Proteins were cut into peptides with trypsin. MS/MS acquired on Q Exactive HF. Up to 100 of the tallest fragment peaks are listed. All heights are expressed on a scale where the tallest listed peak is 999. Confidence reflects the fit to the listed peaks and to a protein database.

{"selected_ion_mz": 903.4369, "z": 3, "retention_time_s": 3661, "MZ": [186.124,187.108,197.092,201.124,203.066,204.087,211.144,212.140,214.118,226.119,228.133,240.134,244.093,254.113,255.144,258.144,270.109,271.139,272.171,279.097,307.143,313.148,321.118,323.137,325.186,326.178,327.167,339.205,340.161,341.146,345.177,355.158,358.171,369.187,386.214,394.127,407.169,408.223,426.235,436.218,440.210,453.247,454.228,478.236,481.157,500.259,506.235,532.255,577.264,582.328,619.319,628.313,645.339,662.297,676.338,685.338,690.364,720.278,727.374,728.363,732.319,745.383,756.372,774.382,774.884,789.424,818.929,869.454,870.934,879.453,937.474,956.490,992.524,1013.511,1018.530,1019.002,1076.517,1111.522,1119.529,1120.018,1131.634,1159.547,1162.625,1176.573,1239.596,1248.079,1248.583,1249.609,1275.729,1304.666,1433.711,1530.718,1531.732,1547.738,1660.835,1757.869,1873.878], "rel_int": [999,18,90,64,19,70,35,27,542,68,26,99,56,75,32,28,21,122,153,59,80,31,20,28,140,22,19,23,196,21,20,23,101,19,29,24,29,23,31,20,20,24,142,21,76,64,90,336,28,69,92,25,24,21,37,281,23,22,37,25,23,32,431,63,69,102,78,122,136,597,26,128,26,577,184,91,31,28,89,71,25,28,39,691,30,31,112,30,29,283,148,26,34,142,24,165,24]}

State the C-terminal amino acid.
That is arginine (R).

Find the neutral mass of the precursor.
2707.289 Da; that is (m/z − 1.00728) times 3.

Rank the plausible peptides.
NVGSISDYDPLNEKYGSIAGQNNPR
Probability: 0.99
Alternatives: -

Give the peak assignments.
186.124 (a2) | 197.092 (b2-NH3) | 201.124 (internal-SI) | 203.066 (internal-SD) | 211.144 (internal-PL) | 214.118 (b2) | 228.133 (internal-LN) | 240.134 (internal-EK-H2O) | 244.093 (internal-NE) | 254.113 (b3-NH3) | 255.144 (y2-NH3) | 258.144 (internal-EK) | 271.139 (b3) | 272.171 (y2) | 279.097 (internal-DY) | 325.186 (internal-PLN) | 340.161 (b4-H2O) | 341.146 (b4-NH3) | 345.177 (internal-GSIS) | 358.171 (b4) | 369.187 (y3-NH3) | 386.214 (y3) | 394.127 (internal-DYD) | 436.218 (internal-KYGS) | 440.210 (internal-DPLN) | 453.247 (b5-H2O) | 454.228 (b5-NH3) | 481.157 (internal-SDYD) | 500.259 (y4) | 628.313 (y5) | 685.338 (y6) | 745.383 (internal-PLNEKY) | 756.372 (y7) | 774.382 (y14^2) | 774.884 (y14^2+i) | 869.454 (y8) | 870.934 (y16-NH3^2) | 879.453 (y16^2) | 956.490 (y9) | 1013.511 (y10) | 1119.529 (y20^2) | 1159.547 (y11-NH3) | 1176.573 (y11) | 1248.079 (y23^2) | 1304.666 (y12) | 1433.711 (y13) | 1530.718 (y14-NH3) | 1531.732 (y14-NH3+i) | 1547.738 (y14) | 1660.835 (y15) | 1757.869 (y16)

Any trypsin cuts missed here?
Yes: after K14 (1 in all).